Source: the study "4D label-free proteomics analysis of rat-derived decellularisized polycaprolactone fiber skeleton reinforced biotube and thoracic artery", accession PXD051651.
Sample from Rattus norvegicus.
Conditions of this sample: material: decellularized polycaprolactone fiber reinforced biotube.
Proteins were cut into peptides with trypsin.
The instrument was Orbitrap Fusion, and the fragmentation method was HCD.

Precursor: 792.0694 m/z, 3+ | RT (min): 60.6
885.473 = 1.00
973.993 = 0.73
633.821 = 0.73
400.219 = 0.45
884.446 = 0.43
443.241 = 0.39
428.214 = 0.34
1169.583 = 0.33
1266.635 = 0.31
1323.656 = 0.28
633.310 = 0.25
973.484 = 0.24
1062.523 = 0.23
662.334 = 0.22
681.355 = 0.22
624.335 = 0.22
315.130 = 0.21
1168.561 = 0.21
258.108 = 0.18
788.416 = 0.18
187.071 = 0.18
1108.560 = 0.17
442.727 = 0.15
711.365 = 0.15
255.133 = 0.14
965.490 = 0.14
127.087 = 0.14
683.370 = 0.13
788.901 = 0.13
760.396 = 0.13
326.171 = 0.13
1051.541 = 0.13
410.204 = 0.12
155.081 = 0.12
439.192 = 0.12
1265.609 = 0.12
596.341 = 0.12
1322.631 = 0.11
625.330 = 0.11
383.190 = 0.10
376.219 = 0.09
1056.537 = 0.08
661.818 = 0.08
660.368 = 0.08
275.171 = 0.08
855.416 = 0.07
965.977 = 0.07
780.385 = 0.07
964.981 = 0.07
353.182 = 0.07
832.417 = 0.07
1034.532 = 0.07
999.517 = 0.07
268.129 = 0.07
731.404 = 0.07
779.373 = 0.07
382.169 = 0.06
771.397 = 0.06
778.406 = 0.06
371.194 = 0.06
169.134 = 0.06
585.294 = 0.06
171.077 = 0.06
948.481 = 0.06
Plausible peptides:
1. GEAGLP(+15.99)GLSGPVGPP(+15.99)GNPGANGLTGAK [likely]
Neutral mass: 2373.186 Da
Annotation:
127.087: internal GP-CO
155.081: internal GP
171.077: internal P(+15.99)G
187.071: b2
258.108: b3
268.129: internal GPP(+15.99)
275.171: y3
315.130: b4
371.194: internal EAGL
376.219: y4
382.169: internal PP(+15.99)GN
400.219: a5
410.204: b5-H2O
428.214: b5
439.192: internal P(+15.99)GNPG
443.241: y10^2
585.294: y13^2
633.821: y14^2
660.368: y7
662.334: y15^2
683.370: a8
711.365: b8
731.404: y8
760.396: y17^2
771.397: y9-NH3
780.385: b9-H2O
788.416: y9
788.901: y18^2
832.417: y19^2
855.416: b10
885.473: y10
964.981: y22-H2O^2
965.490: y22-NH3^2
973.993: y22^2
999.517: y11
1051.541: b12
1056.537: y12
1108.560: b13
1169.583: y13
1266.635: y14
1323.656: y15